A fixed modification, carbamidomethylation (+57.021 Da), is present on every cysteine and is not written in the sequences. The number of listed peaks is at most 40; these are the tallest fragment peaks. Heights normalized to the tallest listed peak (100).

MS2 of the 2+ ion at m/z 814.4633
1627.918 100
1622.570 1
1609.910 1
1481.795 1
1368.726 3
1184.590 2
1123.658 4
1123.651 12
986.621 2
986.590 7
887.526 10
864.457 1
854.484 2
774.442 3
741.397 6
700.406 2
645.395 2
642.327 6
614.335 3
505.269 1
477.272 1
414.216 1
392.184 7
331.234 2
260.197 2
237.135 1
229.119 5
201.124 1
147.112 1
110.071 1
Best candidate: VEYIHVLENSLALK (99%)
Modifications: none; Mass error: +8.6 ppm; Bond coverage: 11 of 13; Protein: Major urinary protein 20 (Mup20, Q5FW60); Organism: Mus musculus
Fragment matches: imm(H) (110.071); y(1) (147.112); a(2) (201.124); b(2) (229.119); y(2) (260.197); y(3) (331.234); b(3) (392.184); internal YIH (414.216); a(4) (477.272); b(4) (505.269); a(5) (614.335); b(5) (642.327); y(6) (645.395); y(12)++ (700.406); b(6) (741.397); y(7) (774.442); b(7) (854.484); y(8) (887.526); y(9) (986.590); y(10) (1123.651); b(10) (1184.590); b(12) (1368.726); b(13) (1481.795); prec (1627.918)

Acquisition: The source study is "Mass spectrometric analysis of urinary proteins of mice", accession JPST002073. The origin of the sample is Mus musculus. Protease: trypsin. The measurements were made on TripleTOF 5600.